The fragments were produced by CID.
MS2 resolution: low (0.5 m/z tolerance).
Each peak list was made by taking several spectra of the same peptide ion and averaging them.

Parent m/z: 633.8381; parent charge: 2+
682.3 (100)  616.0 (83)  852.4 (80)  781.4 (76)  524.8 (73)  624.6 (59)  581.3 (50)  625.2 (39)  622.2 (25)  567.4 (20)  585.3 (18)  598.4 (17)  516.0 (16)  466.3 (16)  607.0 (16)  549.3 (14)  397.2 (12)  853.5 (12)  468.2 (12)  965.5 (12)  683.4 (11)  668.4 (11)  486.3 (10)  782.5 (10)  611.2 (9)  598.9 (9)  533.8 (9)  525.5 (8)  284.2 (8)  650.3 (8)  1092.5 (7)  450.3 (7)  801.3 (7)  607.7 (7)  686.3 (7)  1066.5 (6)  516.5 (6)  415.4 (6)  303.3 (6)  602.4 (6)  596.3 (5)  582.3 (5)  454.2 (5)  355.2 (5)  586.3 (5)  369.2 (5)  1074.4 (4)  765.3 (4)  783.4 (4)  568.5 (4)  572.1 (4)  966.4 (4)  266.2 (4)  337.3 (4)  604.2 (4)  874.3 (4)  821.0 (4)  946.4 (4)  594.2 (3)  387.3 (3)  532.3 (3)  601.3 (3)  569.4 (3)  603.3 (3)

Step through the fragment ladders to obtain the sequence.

With a charge of 2+, the precursor at m/z 633.8381 amounts to 1265.662 Da as a neutral molecule.

y-ion ladder, read starting at the C-terminus, from H2O plus a proton (19.018):
y2 303.3: +284.3 = a gap (could be F + H, or H + M(+15.99), or K/Q + R, in either order)
y3 466.3: +163.0 = Y
y4 581.3: +115.0 = D
y5 682.3: +101.0 = T
y6 781.4: +99.1 = V
y7 852.4: +71.0 = A
y8 965.5: +113.1 = L/I
y9 1066.5: +101.0 = T
Mass difference, last y ion to MH+: 200.2 = a gap (could be A + E, or C + P, or L/I + S, or T + V, in either order)

b ladder (N-terminus first), start = proton (1.007):
b(n) 415.4: +414.4 = residues left unassigned
b(n) 486.3: +70.9 = A
b(n) 585.3: +99.0 = V
b(n) 686.3: +101.0 = T
b(n) 801.3: +115.0 = D
b(n) 1092.5: +291.2 = a gap (could be K/Q + Y, in either order)
Remaining mass between the last b ion and MH+ - H2O: 156.2 = R

Given the precursor mass, the b ion at 1092.5 and the y ion at 303.3 break bonds that are 128.1 apart: K/Q

These steps get as far as [gap 200.2]TLAVTDY(K/Q)R, leaving the gaps open. L stands for leucine or isoleucine, which have the same mass.

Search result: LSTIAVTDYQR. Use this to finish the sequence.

200.2 Da is LS, whose residues add up to 200.116.
Total: 1265.662 Da calculated, 1265.662 Da from the precursor.

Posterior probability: 99%
Peak annotations:
y2+ +QR	303.3
y3+ +Y	466.3
y4+ +D	581.3
y5+ +T	682.3
y6+ +V	781.4
y7+ +A	852.4
y8+ +I	965.5
y9+ +T	1066.5
y9++	533.8
b4+	415.4
b5+ +A	486.3
b6+ +V	585.3
b7+ +T	686.3
b8+ +D	801.3
b10+ +YQ	1092.5
y9-H2O++	524.8
b3-H2O+	284.2
b4-H2O+	397.2
b5-H2O+	468.2
b6-H2O+	567.4
b7-H2O+	668.4
b9-H2O+	946.4
a4+	387.3
precursor-H2O++	624.6
b6-H2O+ iso1	568.5
y4+ iso1	582.3
b6+ iso1	586.3
y5+ iso1	683.4
y6+ iso1	782.5
y7+ iso1	853.5
y8+ iso1	966.4